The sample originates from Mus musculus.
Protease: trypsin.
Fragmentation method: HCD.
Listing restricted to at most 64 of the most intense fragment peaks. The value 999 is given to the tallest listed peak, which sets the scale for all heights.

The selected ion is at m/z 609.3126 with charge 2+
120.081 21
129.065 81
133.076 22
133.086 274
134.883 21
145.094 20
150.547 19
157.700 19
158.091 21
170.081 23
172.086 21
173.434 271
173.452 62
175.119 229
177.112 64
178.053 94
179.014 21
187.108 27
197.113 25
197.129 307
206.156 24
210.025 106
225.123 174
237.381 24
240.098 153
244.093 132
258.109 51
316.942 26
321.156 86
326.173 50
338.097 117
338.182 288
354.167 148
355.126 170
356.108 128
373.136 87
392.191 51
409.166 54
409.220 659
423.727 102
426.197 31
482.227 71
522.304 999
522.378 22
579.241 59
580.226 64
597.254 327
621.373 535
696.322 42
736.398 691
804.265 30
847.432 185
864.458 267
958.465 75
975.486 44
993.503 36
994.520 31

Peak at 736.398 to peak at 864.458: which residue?
The spacing comes out at 128.060. That corresponds to glutamine (Q), residue mass 128.059.

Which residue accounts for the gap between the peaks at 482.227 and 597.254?
Taking the difference yields 115.027, in agreement with aspartate (D), residue mass 115.027.

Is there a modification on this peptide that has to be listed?
Reportable modification: yes; cyclisation to pyroglutamate on the N-terminus.

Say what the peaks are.
175.119 = y1 +R; 338.182 = y2 +Y; 409.220 = y3 +A; 522.304 = y4 +L; 621.373 = y5 +V; 736.398 = y6 +D; 864.458 = y7 +Q; 993.503 = y8 +E; 225.123 = b2 +[Gln->pyro-Glu]-QL; 354.167 = b3 +E; 482.227 = b4 +Q; 597.254 = b5 +D; 696.322 = b6 +V; 158.091 = y1-NH3; 321.156 = y2-NH3; 392.191 = y3-NH3; 847.432 = y7-NH3; 423.727 = y7-H2O^2+; 975.486 = y8-H2O; 579.241 = b5-H2O; 580.226 = b5-NH3; 197.129 = a2; 326.173 = a3; 240.098 = int(EQ-H2O); 244.093 = int(QD); 258.109 = int(EQ); 355.126 = int(EQD-H2O); 373.136 = int(EQD)

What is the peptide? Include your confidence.
[Gln->pyro-Glu]-QLEQDVLAYR
Match probability: 0.99

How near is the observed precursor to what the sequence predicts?
Calc. m/z 609.3117, error +1.5 ppm.

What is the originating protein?
CDK5 regulatory subunit-associated protein 2 (Cdk5rap2, Q8K389), residues 588 to 597.